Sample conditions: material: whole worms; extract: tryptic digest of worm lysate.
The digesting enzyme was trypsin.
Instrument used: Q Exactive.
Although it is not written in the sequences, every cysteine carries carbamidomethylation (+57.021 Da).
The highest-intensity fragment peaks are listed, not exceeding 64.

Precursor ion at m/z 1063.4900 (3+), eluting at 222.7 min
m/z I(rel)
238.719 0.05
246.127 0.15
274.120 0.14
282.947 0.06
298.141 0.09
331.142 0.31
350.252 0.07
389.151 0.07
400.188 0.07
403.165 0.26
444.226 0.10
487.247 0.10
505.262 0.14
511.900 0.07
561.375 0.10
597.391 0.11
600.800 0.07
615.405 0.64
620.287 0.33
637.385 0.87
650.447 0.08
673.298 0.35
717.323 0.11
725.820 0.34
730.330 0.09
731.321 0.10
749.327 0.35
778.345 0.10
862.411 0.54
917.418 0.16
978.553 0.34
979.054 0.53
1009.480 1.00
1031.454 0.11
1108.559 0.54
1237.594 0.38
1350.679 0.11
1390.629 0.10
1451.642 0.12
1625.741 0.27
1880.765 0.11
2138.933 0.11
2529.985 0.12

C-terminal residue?
Lysine, symbol K.

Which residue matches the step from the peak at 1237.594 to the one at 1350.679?
The step is 113.085; leucine or isoleucine (L/I) has residue mass 113.084 and matches it.

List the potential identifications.
CIGIGGDPFNGTNFIDCLEVFLEDEQTK
How sure: 99%
Competing matches: none found

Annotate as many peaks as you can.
[(246.127, "a2"), (274.120, "b2"), (331.142, "b3"), (389.151, "IDC internal"), (403.165, "CLE internal"), (444.226, "b4"), (487.247, "y4-H2O"), (505.262, "y4"), (620.287, "y5"), (673.298, "b7"), (731.321, "y6-H2O"), (749.327, "y6"), (862.411, "y7"), (917.418, "b9"), (1009.480, "y8"), (1031.454, "b10"), (1108.559, "y9"), (1237.594, "y10"), (1350.679, "y11"), (1625.741, "y13")]

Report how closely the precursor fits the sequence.
Theory gives m/z 1063.4899; the error is then +0.1 ppm.

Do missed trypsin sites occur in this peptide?
The peptide contains none.

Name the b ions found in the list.
b2, b3, b4, b7, b9 and b10.

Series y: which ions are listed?
y4, y5, y6, y7, y8, y9, y10, y11 and y13.